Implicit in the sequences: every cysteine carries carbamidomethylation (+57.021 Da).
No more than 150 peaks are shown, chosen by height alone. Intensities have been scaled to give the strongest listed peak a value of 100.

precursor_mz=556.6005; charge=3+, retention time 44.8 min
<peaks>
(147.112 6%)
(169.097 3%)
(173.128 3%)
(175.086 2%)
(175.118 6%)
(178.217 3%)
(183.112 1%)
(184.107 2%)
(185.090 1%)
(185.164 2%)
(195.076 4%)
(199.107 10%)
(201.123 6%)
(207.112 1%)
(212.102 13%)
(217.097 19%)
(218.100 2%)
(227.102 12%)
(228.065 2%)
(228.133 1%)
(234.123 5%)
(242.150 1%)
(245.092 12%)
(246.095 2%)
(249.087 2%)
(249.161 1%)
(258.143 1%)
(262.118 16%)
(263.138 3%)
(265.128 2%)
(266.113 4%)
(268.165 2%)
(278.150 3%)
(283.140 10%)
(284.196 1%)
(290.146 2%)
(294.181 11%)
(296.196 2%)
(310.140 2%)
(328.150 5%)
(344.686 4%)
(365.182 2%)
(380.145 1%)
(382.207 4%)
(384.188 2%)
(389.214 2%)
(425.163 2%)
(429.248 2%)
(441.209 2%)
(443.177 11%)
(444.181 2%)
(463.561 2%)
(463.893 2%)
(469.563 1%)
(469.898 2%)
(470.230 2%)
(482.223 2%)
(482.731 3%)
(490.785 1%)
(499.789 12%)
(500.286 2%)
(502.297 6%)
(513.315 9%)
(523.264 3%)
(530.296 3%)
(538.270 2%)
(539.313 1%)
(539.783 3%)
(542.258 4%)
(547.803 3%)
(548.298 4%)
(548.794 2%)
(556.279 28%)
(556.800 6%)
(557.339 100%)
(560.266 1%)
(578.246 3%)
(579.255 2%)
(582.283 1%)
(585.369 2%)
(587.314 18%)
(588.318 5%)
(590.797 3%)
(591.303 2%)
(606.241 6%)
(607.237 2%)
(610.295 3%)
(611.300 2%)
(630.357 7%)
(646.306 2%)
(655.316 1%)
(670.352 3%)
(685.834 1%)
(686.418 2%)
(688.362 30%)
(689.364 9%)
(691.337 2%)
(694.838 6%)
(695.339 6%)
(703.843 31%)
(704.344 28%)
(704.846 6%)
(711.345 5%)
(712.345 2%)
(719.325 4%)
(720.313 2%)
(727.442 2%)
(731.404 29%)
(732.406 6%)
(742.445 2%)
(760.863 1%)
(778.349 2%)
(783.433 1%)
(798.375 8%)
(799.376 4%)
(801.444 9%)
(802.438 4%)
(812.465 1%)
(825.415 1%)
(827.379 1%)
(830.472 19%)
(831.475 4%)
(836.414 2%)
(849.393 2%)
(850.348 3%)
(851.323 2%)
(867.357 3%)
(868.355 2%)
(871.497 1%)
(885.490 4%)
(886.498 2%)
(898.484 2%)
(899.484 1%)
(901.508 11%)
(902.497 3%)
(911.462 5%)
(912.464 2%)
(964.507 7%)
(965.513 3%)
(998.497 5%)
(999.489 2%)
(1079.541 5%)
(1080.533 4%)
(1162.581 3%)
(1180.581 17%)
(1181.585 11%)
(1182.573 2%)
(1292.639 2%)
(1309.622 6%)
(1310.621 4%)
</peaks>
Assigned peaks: y1 (147.112), a2 (234.123), b2-NH3 (245.092), b2-NH3 isotope (246.095), b2 (262.118), int. D(-18.01)GK (283.140), int. PET-H2O (310.140), int. PET (328.150), y7(2+) (344.686), int. TDY (380.145), int. TD(-18.01)GK (384.188), y4 (429.248), int. PETD (443.177), int. PETD isotope (444.181), y13(3+) (469.563), y13(3+) isotope (469.898), y13(3+) 2nd isotope (470.230), y5 (530.296), y11-NH3(2+) (582.283), y6 (587.314), y6 isotope (588.318), y11(2+) (590.797), y11(2+) isotope (591.303), int. PETDY (606.241), y12-H2O(2+) (646.306), y12(2+) (655.316), y7-H2O (670.352), y7 (688.362), y7 isotope (689.364), y13-H2O(2+) (694.838), y13-H2O(2+) isotope (695.339), y13(2+) (703.843), y13(2+) isotope (704.344), y13(2+) 2nd isotope (704.846), int. PETDYL (719.325), y14(2+) (760.863), y8-H2O (783.433), y8 (801.444), b7 (867.357), b7 isotope (868.355), y9 (964.507), y9 isotope (965.513), y10 (1079.541), y11-H2O (1162.581), y11 (1180.581), y11 isotope (1181.585), y12 (1309.622), y12 isotope (1310.621)
Possible identities:
1. FNPETDYLTGTD(-18.01)GKK (prob. 0.80)
2. FNPETDYLTGT(-18.01)DGKK (prob. 0.05)
3. none of these (prob. 0.15)
The doubt is over which residue is modified.

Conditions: The sample under study is from Homo sapiens. Recorded for this sample: material: retinal pigment epithelium, organelle-enriched fraction; clinical group: no AMD (Minnesota Grading System stage 1). The protease used was trypsin. MS instrument: Orbitrap Fusion Lumos.